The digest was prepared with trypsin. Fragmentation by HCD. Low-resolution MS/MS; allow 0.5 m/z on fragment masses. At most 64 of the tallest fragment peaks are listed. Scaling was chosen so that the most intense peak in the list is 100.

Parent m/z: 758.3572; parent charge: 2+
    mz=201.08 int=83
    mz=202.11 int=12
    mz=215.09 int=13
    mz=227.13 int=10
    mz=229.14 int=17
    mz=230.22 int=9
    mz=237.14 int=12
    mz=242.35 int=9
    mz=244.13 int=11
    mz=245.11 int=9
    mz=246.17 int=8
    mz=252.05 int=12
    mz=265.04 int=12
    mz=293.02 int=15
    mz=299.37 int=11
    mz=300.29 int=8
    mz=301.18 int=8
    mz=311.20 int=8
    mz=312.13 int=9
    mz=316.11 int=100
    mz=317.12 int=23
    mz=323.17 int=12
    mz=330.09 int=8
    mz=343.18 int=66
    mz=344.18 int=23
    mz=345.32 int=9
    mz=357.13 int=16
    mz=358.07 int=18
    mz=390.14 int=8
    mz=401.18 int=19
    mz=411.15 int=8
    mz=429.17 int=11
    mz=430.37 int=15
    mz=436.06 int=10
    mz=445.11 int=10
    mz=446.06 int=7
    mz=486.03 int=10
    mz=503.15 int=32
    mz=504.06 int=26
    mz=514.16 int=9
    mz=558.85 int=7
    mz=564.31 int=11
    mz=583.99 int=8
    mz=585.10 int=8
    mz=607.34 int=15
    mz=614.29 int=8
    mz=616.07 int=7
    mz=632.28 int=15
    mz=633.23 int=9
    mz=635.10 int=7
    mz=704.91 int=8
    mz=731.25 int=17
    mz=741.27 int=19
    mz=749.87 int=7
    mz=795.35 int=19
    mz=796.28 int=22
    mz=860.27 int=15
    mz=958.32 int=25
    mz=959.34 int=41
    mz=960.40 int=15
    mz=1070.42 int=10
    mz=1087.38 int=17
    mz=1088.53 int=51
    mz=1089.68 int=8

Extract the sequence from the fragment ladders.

The neutral mass calculated from the precursor m/z 758.3572 and charge 2+ is 1514.700 Da.

Here is the y series, read from the C-terminus and starting from water plus a proton (19.018):
y2 246.17: +227.15 = a gap that could be A + R, or K/Q + V, or L/I + N
y3 343.18: +97.01 = P
y4 503.15: +159.97 = C(+57.02)
y5 632.28: +129.13 = E
y6 795.35: +163.07 = Y
y7 958.32: +162.97 = Y
y8 1087.38: +129.06 = E
Mass difference, last y ion to MH+: 428.33 = a gap that this step does not resolve

Take a proton (1.007) as the start and read the b series from the N-terminus:
b2 201.08: +200.07 = a gap that could be A + E, or L/I + S, or T + V
b3 316.11: +115.03 = D
b4 429.17: +113.06 = L/I

From these steps alone: [200.07 Da]DLEYYEC(cam)P[227.15 Da]. L = Leu or Ile.

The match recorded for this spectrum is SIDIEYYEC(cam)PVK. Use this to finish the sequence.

The gap of 200.07 is SI, calculated 200.116.
The gap of 227.15 is VK, calculated 227.163.
Peptide mass: 1514.696 Da (calculated).

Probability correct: 0.99
Matched peaks: {"b2": 201.08, "y2-NH3": 229.14, "y2": 246.17, "b3": 316.11, "y3": 343.18, "a4": 401.18, "b4-H2O": 411.15, "b4": 429.17, "y4": 503.15, "y5-H2O": 614.29, "y5": 632.28, "y6": 795.35, "y7": 958.32, "y8-NH3": 1070.42, "y8": 1087.38}